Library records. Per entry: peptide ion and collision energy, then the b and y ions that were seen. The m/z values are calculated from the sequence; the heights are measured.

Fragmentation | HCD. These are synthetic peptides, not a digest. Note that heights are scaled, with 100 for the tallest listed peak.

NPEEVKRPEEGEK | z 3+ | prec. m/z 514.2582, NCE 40
147.113	91	y1
212.103	20	b2
333.177	20	y3
422.712	48	y7 2+
486.759	33	y8 2+
536.293	31	y9 2+
600.815	87	y10 2+
665.336	100	y11 2+
688.315	43	y6
713.862	72	y12 2+

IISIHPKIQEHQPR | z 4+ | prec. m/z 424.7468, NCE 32
175.119	7	y1
227.175	8	b2
269.148	9	y4 2+
272.172	22	y2
314.207	1	b3
333.670	1	y5 2+
378.212	8	y9 3+
397.699	2	y6 2+
400.230	14	y3
423.899	70	y10 3+
454.241	10	y7 2+
461.593	4	y11 3+
490.604	42	y12 3+
518.288	14	y8 2+
528.299	20	y13 3+
537.289	15	y4
564.350	1	b5
566.815	100	y9 2+
635.344	19	y10 2+
666.332	8	y5
691.886	2	y11 2+
735.402	9	y12 2+
794.390	10	y6
907.474	10	y7
1035.569	4	y8
1132.622	6	y9

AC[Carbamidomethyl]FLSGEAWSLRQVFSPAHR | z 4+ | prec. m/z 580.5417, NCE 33
175.119	10	y1
232.075	49	b2
240.638	16	y4 2+
284.154	6	y5 2+
312.178	4	y2
379.143	22	b3
383.215	6	y3
480.268	43	y4
492.228	5	b4
549.302	8	y9 2+
567.300	24	y5
579.260	2	b5
580.969	4	y15 3+
605.844	12	y10 2+
649.360	62	y11 2+
714.368	20	y6
742.399	59	y12 2+
765.324	6	b7
777.918	39	y13 2+
813.437	4	y7
836.361	3	b8
842.439	10	y14 2+
870.950	32	y15 2+
914.466	100	y16 2+
971.008	8	y17 2+

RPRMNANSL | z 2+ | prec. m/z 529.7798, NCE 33
132.102	26	y1
219.134	71	y2
254.161	21	b2
271.155	9	b4 2+
328.176	21	b5 2+
363.695	20	b6 2+
410.262	12	b3
420.716	65	b7 2+
464.233	73	b8 2+
726.383	9	b6
805.398	25	y7
840.426	16	b7
902.451	100	y8